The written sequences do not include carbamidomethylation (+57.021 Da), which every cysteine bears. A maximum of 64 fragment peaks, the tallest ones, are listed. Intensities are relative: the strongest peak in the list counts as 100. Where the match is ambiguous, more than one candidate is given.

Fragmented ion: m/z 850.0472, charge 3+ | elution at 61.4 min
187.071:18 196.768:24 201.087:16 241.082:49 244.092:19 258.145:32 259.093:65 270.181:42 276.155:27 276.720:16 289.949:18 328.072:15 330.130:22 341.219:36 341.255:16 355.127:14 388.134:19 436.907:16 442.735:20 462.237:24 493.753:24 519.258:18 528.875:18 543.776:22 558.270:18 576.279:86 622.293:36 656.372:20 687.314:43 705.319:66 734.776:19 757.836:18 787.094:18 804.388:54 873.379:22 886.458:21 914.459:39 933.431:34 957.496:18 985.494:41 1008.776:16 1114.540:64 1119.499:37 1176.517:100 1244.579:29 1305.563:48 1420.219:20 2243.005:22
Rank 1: KERLEEEAEEEGGEEVEGGWEK, 99%
Modified residues: none
Formula: C106H162N28O45
Precursor mass error: -2.0 ppm
Explained intensity: 70%
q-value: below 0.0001
Species: Dicentrarchus labrax
Measured neutral mass: 2547.120 Da
Order taken from the database: K1-E2, R3-E5, G13-E14, E21-K22
Explained peaks: 187.071 internal EG, 201.087 internal EA, 241.082 internal EE-H2O, 244.092 internal EGG, 258.145 b2, 259.093 internal EE, 276.155 y2, 330.130 internal EEA, 388.134 internal EEE, 462.237 y3, 519.258 y4, 558.270 y5-H2O, 576.279 y5, 622.293 b10²⁺, 656.372 b5, 687.314 y6-H2O, 705.319 y6, 804.388 y7, 886.458 a7, 914.459 b7, 933.431 y8, 957.496 a8, 985.494 b8, 1114.540 b9, 1119.499 y10, 1176.517 y11, 1305.563 y12

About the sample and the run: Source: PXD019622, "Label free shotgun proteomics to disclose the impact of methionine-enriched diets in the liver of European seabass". The material is from Dicentrarchus labrax. Sample conditions: material: liver; time: 85 days of feeding. enzyme=trypsin. Analysis was carried out on Q Exactive.